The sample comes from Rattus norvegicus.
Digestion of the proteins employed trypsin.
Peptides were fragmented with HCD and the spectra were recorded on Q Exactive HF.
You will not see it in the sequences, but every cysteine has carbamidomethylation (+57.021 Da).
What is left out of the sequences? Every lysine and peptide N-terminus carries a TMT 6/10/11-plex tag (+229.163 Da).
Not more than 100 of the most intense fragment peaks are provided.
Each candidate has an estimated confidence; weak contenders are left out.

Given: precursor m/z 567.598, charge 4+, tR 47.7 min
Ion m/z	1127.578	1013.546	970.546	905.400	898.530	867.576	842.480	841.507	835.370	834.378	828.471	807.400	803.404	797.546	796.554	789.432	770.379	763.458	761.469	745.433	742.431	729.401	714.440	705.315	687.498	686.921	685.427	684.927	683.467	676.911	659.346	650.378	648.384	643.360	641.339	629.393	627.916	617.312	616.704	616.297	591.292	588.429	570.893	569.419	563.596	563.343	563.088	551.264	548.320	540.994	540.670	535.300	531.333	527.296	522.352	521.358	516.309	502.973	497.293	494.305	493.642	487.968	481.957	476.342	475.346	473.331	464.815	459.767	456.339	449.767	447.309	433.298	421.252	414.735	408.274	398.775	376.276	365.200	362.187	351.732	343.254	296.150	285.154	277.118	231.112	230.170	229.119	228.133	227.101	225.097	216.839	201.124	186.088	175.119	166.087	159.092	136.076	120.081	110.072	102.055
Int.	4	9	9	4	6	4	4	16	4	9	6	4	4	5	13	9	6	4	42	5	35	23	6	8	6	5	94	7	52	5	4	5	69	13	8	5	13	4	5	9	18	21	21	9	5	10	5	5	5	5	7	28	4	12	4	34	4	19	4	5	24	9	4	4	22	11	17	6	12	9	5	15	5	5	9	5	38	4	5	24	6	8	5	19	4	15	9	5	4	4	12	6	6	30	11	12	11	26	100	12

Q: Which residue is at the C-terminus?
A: Arginine (R).

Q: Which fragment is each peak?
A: 175.119 y1, 421.252 y3, 535.300 y4, 648.384 y5, 761.469 y6, 898.530 y7, 449.767 y7++, 1013.546 y8, 351.732 b2++, 408.274 b3++, 464.815 b4++, 521.358 b5++, 570.893 b6++, 627.916 b7++, 685.427 b8++, 502.973 b9+++, 540.670 b10+++, 676.911 b8-NH3++, 563.343 parent-NH3++++, 201.124 int(DI-CO), 228.133 int(LN), 229.119 int(DI), 110.072 imm. H, 120.081 imm. F, 230.170 cleaved tag, 563.596 parent-NH3++++ isotope

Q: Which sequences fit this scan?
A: KDILLVNDHLLNFVR [0.99]

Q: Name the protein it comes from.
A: Sister chromatid cohesion protein PDS5 homolog B (Pds5b, Q6TRW4), residues 380 to 394; the same sequence is also encoded elsewhere (other genes: 1).

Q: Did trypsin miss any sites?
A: Yes: after K1 (1 in all).

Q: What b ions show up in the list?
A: b2, b3, b4, b5, b6, b7, b8, b9 and b10.

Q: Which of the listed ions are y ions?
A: y1, y3, y4, y5, y6, y7 and y8.